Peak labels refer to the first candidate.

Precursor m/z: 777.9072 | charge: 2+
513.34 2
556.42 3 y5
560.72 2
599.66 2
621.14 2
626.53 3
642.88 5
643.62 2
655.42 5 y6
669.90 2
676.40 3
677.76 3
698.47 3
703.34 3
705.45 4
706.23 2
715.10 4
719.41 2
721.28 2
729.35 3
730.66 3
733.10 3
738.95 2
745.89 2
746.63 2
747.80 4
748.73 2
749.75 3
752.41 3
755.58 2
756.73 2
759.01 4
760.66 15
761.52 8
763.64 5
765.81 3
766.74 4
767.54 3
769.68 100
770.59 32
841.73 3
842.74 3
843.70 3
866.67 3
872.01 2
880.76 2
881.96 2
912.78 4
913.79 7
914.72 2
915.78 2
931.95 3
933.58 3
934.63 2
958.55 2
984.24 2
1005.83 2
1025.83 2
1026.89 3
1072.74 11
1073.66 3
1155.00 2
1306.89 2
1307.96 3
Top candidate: QWSGAIASVVGNTHK
Probability correct: 90%
Mods: none; Elemental formula: C68H107N21O21; Calculated mass: 1553.7950 Da; Precursor error: +3.1 ppm; Matched intensity: 2%; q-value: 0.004; Source protein: Laminin G domain-containing protein (SELMODRAFT_421556, D8SFM7); Taxon: Selaginella moellendorffii; Observed mass: 1553.800 Da

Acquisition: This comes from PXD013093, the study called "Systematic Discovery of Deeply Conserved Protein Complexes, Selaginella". In terms of species, the sample is from Selaginella moellendorffii. Experimental condition: run type: fraction series; material: green tissue; extract: native protein extract, size exclusion chromatography; fraction: SEC fraction 30. enzyme=trypsin. Note that the instrument was Orbitrap Fusion Lumos. Fragment masses are of low resolution, good to about 0.5 m/z.